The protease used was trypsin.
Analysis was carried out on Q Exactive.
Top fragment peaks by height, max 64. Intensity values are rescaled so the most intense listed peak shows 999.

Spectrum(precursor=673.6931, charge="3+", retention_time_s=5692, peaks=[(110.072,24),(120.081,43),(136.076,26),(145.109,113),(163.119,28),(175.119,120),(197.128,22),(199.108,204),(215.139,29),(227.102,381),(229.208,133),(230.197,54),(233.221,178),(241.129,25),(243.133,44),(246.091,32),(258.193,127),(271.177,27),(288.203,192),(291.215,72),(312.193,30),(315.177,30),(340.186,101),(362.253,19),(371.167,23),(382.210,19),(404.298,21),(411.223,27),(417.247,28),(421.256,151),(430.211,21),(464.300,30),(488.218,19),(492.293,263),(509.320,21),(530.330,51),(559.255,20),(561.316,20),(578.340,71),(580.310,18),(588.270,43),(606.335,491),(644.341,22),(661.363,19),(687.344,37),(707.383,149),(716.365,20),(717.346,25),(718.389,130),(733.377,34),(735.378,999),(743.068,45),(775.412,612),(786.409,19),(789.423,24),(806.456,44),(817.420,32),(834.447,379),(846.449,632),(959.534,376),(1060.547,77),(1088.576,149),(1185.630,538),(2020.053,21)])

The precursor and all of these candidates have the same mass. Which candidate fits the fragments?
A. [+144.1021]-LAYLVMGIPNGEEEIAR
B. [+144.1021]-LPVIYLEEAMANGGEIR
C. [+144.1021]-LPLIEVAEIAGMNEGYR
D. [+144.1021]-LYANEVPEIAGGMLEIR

Candidate D, [+144.1021]-LYANEVPEIAGGMLEIR. Matched fragment ions of the b and y series: 3 for A, 5 for B, 2 for C and 18 for D.

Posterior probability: 0.99
Ion assignments: y1 (175.119) | y2 (288.203) | y3 (417.247) | y4 (530.330) | y5 (661.363) | y6 (718.389) | y7 (775.412) | y8 (846.449) | y9 (959.534) | y10 (1088.576) | y11 (1185.630) | b1 (258.193) | b2 (421.256) | b3 (492.293) | b4 (606.335) | b5 (735.378) | b6 (834.447) | b8 (1060.547) | y2-NH3 (271.177) | y5-NH3 (644.341) | b6-NH3 (817.420) | a1 (230.197) | a3 (464.300) | a4 (578.340) | a5 (707.383) | a6 (806.456) | int(VP) (197.128) | int(PE-CO) (199.108) | int(EI-CO) (215.139) | int(PE) (227.102) | int(EI) (243.133) | int(GGM) (246.091) | int(PEI) (340.186) | int(PEIA) (411.223) | imm(Y) (136.076) | cleaved tag (145.109)